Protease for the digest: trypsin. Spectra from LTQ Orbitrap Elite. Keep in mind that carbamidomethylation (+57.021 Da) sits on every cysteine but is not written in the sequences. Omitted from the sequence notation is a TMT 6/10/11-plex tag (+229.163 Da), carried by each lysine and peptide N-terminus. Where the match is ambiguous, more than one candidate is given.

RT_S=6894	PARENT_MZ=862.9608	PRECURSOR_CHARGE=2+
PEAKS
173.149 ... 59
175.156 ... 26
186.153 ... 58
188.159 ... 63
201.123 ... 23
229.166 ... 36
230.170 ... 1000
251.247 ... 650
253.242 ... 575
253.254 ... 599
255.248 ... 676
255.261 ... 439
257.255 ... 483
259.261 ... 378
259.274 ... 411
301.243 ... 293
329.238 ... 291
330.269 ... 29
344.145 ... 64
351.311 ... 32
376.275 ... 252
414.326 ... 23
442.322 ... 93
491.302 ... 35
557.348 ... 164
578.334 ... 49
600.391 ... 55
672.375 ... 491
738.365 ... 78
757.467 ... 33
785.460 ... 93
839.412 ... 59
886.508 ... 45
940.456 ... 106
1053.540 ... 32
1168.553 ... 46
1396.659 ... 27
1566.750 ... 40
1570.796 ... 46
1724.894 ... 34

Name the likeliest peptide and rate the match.
VLDDITTCSDK
How sure: 0.99

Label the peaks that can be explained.
376.275 y1, 491.302 y2, 578.334 y3, 738.365 y4, 839.412 y5, 940.456 y6, 1053.540 y7, 329.238 b1, 442.322 b2, 557.348 b3, 672.375 b4, 785.460 b5, 886.508 b6, 301.243 a1, 414.326 a2, 757.467 a5, 344.145 internal LDD, 230.170 intact tag

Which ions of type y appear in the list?
y1, y2, y3, y4, y5, y6 and y7.

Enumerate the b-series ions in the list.
b1, b2, b3, b4, b5 and b6.